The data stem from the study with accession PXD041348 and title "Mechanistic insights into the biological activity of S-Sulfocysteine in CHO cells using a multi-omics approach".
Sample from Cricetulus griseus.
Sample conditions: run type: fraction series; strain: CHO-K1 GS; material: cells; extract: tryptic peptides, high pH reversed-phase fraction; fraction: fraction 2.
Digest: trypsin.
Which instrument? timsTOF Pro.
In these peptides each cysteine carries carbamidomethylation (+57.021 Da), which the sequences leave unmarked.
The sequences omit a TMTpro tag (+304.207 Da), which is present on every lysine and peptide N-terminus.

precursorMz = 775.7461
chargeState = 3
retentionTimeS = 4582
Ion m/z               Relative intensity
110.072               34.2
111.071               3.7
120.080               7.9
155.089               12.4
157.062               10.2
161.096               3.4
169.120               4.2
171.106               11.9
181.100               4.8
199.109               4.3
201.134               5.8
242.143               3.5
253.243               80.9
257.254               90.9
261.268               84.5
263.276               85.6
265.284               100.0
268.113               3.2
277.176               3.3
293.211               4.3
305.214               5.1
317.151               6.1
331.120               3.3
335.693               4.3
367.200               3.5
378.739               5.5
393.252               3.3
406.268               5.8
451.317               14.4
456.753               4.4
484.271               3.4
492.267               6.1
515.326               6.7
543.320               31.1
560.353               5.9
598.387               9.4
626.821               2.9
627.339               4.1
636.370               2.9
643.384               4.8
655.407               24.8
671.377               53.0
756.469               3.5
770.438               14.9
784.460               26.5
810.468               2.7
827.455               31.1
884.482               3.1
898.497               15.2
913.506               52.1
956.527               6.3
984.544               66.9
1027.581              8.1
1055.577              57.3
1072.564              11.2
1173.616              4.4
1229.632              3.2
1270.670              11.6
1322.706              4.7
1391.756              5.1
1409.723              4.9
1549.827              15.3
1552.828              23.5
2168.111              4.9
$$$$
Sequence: THQIEAAPTSSAGDGFK
Confidence: confident, 99%
Calculated monoisotopic mass: 2324.2258 Da | Error: -4.0 ppm | Share of listed intensity explained: 45% | Species: Cricetulus griseus | Measured neutral mass: 2324.216 Da
Assigned peaks:
mz,ion
110.07,H immonium
120.08,F immonium
199.11,PT internal
305.21,whole tag
406.27,b1
451.32,y1
515.33,a2
543.32,b2
598.39,y2
626.82,y10-H2O(2+)
627.34,b9(2+)
643.38,a3
655.41,y3
671.38,b3
756.47,a4
770.44,y4
784.46,b4
827.46,y5
898.50,y6
913.51,b5
984.54,b6
1027.58,a7
1055.58,b7
1072.56,y8
1173.62,y9
1270.67,y10
1322.71,b10-H2O
1409.72,b11-H2O